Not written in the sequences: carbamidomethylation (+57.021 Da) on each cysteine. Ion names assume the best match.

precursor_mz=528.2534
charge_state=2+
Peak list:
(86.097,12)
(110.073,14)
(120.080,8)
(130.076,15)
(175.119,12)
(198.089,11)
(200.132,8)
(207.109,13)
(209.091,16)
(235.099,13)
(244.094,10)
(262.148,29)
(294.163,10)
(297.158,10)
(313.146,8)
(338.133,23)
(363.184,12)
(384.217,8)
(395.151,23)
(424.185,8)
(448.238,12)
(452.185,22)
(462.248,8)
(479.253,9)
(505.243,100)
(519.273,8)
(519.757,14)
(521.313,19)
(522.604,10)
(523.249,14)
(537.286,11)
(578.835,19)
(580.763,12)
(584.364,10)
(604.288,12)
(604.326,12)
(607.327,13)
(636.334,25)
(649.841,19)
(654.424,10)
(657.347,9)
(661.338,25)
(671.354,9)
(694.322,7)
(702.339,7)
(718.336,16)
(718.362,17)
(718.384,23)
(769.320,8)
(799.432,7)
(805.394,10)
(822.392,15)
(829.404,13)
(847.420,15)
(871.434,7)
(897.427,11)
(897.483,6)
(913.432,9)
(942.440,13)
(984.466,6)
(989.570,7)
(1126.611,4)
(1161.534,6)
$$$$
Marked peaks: b5 (452.185) | b2 (209.091) | y7 (847.420) | y7-H2O (829.404) | y1 (175.119) | Imm-L/I (86.097) | y3 (448.238) | y4 (604.326) | y4-NH3 2+ (294.163) | a5 (424.185) | y5-NH3 (702.339)
ID: [Gln->pyro-Glu]-QPAGDRLCR
Conf.: 0.95
Chemical formula: C42H70N16O14S
Error: -5.3 ppm
Share of listed intensity explained: 16%
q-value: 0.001
From protein: G-protein coupled receptor 26 (GPR26, Q8NDV2)
Protein positions: 72-80

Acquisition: The biological source of the sample is Homo sapiens. The proteins had been digested by trypsin. Run on TripleTOF 5600.